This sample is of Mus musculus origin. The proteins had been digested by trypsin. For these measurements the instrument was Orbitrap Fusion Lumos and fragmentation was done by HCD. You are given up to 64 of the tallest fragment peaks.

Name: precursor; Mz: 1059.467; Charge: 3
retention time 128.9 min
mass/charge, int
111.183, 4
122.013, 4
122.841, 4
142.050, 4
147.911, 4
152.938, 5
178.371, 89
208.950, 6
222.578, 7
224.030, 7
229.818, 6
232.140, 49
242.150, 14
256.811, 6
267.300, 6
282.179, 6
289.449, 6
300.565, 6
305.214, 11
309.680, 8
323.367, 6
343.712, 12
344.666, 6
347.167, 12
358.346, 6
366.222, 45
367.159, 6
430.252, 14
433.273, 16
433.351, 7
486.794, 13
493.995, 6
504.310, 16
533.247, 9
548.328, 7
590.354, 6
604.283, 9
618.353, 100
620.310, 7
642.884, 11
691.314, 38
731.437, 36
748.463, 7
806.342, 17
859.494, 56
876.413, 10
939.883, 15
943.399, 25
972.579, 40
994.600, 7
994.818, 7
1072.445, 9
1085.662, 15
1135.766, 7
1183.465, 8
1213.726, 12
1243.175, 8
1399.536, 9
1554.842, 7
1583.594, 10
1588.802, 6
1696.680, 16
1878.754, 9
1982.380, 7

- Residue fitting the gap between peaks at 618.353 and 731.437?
  The difference is 113.084, which corresponds to leucine or isoleucine (L/I), residue mass 113.084.

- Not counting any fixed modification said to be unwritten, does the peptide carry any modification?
  Yes, namely a TMTpro tag on the N-terminus, phosphorylation on S12 and phosphorylation on S14.

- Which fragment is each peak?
  232.140 (y2 +GR) | 347.167 (y3 +D) | 533.247 (y4 +W) | 604.283 (y5 +A) | 691.314 (y6 +S) | 806.342 (y7 +D) | 943.399 (y8 +H) | 1072.445 (y9 +E) | 433.273 (b2 +[TMTpro]-GA) | 504.310 (b3 +A) | 618.353 (b4 +N) | 731.437 (b5 +L) | 859.494 (b6 +Q) | 972.579 (b7 +L) | 1085.662 (b8 +I) | 1213.726 (b9 +Q) | 1183.465 (y10-H2O) | 590.354 (a4) | 242.150 (internal LQ) | 305.214 (intact tag)

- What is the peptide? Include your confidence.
  [TMTpro]-GAANLQLIQALS[Phospho]DS[Phospho]EEEHDSAWDGR
Certainty: 99%
Not ruled out: none in contention

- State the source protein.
  DDB1- and CUL4-associated factor 11 (Dcaf11, Q91VU6), residues 62 to 86.

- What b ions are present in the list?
  b2, b3, b4, b5, b6, b7, b8 and b9.

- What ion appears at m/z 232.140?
  m/z 232.140 is labelled y2, which refers to the last 2 residues (GR), charge 1+.

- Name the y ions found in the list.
  y2, y3, y4, y5, y6, y7, y8 and y9.